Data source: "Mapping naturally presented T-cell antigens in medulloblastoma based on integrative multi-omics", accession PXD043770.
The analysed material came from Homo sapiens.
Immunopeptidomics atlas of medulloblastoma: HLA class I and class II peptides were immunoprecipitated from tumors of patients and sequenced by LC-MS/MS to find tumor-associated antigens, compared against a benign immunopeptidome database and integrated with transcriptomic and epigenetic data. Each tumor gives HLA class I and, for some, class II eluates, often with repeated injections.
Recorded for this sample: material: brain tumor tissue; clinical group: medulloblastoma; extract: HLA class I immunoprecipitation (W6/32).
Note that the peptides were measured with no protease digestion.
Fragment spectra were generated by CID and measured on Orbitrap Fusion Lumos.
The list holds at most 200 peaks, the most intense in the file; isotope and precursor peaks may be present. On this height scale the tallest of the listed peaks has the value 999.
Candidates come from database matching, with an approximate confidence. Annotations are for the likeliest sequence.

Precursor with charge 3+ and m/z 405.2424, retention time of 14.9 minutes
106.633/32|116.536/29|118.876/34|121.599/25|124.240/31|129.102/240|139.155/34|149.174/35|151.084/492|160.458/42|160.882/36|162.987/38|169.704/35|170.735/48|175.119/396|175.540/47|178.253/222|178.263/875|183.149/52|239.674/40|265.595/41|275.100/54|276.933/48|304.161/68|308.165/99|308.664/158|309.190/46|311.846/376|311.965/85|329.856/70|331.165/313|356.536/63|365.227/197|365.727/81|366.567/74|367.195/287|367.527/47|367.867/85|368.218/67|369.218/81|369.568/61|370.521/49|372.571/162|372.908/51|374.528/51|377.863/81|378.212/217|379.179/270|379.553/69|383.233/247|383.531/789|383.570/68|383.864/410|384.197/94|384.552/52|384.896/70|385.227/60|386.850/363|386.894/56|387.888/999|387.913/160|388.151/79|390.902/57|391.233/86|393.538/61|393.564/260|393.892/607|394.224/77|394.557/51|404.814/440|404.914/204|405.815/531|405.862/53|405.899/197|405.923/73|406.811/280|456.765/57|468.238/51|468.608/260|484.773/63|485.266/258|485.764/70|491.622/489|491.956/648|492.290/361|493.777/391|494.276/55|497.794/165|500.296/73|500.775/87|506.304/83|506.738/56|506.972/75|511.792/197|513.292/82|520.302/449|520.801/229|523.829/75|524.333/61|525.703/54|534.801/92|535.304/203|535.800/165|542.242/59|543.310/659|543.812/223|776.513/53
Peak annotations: 175.119 y1, 304.161 y2, 365.227 y5^2, 493.777 y7^2, 543.310 y8^2, 485.266 b4, 520.302 b8^2, 484.773 y7-H2O^2, 534.801 y8-NH3^2, 369.218 b6-NH3^2, 511.792 b8-NH3^2, 365.727 y5^2 isotope, 494.276 y7^2 isotope, 520.801 b8^2 isotope, 543.812 y8^2 isotope
Interpretation: KVQERIRER - confident
Formula: C50H92N20O15; Monoisotopic mass: 1212.7051 Da; Bond coverage: 5 of 8; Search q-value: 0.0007; Protein match: Matrix Gla protein (MGP, P08493); Residues: 53-61; Species: Homo sapiens; Residues whose order the peaks leave open: Q3-E4, R5-R7